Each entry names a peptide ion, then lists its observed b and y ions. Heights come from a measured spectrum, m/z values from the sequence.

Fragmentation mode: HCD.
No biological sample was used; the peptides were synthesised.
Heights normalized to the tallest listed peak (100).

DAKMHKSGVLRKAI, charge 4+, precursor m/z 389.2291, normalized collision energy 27
1) 132.102:17 (y1)
2) 187.071:14 (b2)
3) 203.139:7 (y2)
4) 292.136:10 (b5++)
5) 315.166:3 (b3)
6) 324.550:17 (y9+++)
7) 356.184:45 (b6++)
8) 370.237:17 (y10+++)
9) 378.758:14 (y7++)
10) 399.700:10 (b7++)
11) 413.917:45 (y11+++)
12) 422.274:86 (y8++)
13) 446.207:10 (b4)
14) 456.615:100 (y12+++)
15) 474.938:52 (b13+++)
16) 477.745:7 (b9++)
17) 480.294:55 (y13+++)
18) 486.322:52 (y9++)
19) 487.335:17 (y4)
20) 554.851:24 (y10++)
21) 583.266:17 (b5)
22) 600.419:14 (y5)
23) 620.371:24 (y11++)
24) 684.419:7 (y12++)
25) 756.509:7 (y7)
26) 843.541:17 (y8)

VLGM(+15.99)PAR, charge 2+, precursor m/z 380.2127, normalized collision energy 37
1) 175.119:91 (y1)
2) 213.160:18 (b2)
3) 270.181:15 (b3)
4) 343.209:100 (y3)
5) 490.244:6 (y4)
6) 547.266:62 (y5)
7) 660.350:12 (y6)

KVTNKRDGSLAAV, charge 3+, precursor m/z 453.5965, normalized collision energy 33
1) 118.086:73 (y1)
2) 189.123:42 (y2)
3) 228.171:6 (b2)
4) 329.218:1 (b3)
5) 421.746:1 (b7++)
6) 493.773:8 (b9++)
7) 550.315:31 (b10++)
8) 585.833:100 (b11++)
9) 621.352:57 (b12++)
10) 986.538:2 (b9)

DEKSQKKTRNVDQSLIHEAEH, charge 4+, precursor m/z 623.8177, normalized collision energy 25
1) 311.633:67 (y5++)
2) 622.258:67 (y5)
3) 707.366:67 (y18+++)
4) 779.731:100 (b20+++)
5) 879.461:33 (b15++)

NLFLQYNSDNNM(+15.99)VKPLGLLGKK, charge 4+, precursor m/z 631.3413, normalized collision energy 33
1) 147.113:27 (y1)
2) 228.134:61 (b2)
3) 275.208:6 (y2)
4) 332.229:20 (y3)
5) 375.203:100 (b3)
6) 413.281:14 (y8++)
7) 445.313:18 (y4)
8) 477.329:8 (y9++)
9) 488.287:23 (b4)
10) 615.419:20 (y6)
11) 616.345:15 (b5)
12) 657.402:16 (y12++)
13) 714.424:39 (y13++)
14) 771.937:45 (y14++)
15) 779.409:10 (b6)
16) 803.438:5 (y21+++)
17) 815.453:91 (y15++)
18) 825.556:78 (y8)
19) 872.475:67 (y16++)
20) 953.651:23 (y9)
21) 954.006:46 (y17++)
22) 1018.036:14 (y18++)
23) 1052.719:8 (y10)
24) 1074.578:7 (y19++)

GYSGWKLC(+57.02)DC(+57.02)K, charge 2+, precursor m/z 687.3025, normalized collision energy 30
1) 147.113:29 (y1)
2) 221.092:29 (b2)
3) 307.143:100 (y2)
4) 308.124:6 (b3)
5) 422.170:13 (y3)
6) 505.233:5 (y7++)
7) 533.744:18 (y8++)
8) 551.225:13 (b5)
9) 577.260:67 (y9++)
10) 582.201:20 (y4)
11) 695.285:43 (y5)
12) 792.404:17 (b7)
13) 823.380:34 (y6)
14) 952.435:4 (b8)
15) 1009.459:17 (y7)
16) 1066.481:28 (y8)
17) 1067.462:55 (b9)
18) 1153.513:35 (y9)
19) 1227.492:5 (b10)

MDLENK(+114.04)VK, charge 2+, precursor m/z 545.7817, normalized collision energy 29
1) 147.113:39 (y1)
2) 246.181:11 (y2)
3) 247.075:93 (b2)
4) 360.159:25 (b3)
5) 422.748:18 (y6++)
6) 480.261:23 (y7++)
7) 488.319:15 (y3)
8) 602.362:67 (y4)
9) 731.405:82 (y5)
10) 844.489:86 (y6)
11) 944.451:7 (b7)
12) 959.516:100 (y7)